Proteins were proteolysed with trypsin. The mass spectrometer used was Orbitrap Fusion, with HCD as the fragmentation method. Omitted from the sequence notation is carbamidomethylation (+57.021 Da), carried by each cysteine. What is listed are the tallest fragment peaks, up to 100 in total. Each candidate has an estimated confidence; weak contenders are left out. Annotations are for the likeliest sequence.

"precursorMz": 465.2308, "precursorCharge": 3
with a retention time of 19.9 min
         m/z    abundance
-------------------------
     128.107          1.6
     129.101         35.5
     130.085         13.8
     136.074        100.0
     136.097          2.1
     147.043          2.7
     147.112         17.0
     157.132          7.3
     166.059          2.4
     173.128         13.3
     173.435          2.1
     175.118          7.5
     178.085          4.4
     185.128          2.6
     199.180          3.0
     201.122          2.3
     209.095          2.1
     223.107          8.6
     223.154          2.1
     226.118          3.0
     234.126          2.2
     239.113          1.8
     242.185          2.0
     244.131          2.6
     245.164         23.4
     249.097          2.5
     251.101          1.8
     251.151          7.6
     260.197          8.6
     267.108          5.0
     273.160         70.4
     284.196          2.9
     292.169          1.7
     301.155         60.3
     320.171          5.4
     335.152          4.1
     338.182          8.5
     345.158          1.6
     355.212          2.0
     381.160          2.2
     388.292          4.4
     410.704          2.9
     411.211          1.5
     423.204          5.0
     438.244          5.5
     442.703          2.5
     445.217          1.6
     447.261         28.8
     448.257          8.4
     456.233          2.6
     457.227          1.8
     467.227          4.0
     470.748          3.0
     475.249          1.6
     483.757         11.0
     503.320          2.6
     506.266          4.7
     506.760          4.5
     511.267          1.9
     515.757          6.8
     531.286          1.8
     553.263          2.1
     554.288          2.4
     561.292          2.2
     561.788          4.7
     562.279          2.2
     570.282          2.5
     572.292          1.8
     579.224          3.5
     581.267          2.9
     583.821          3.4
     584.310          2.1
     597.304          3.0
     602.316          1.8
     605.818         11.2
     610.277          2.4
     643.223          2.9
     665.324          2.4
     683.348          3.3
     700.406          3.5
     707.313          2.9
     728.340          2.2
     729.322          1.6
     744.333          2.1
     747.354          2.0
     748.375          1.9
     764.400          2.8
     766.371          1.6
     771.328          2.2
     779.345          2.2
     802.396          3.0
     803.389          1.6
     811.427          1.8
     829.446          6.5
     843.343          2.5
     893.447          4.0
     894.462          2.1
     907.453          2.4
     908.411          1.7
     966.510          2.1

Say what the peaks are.
y1 at 147.112, y2 at 260.197, y3 at 388.292, y4 at 503.320, y6 at 764.400, y7 at 893.447, y8++ at 515.757, y9++ at 572.292, b2 at 251.101, b6 at 744.333, y1-H2O at 129.101, y1-NH3 at 130.085, y2-H2O at 242.185, y7-CH4SO at 829.446, y8-CH4SO++ at 483.757, a2 at 223.107, internal SLH-H2O at 320.171, internal SLH at 338.182, internal SLHE at 467.227, Y immonium at 136.074

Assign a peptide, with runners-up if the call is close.
YSLHENM[Oxidation]DKIK (99%)

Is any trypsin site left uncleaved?
1, located after K9.

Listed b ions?
b2 and b6.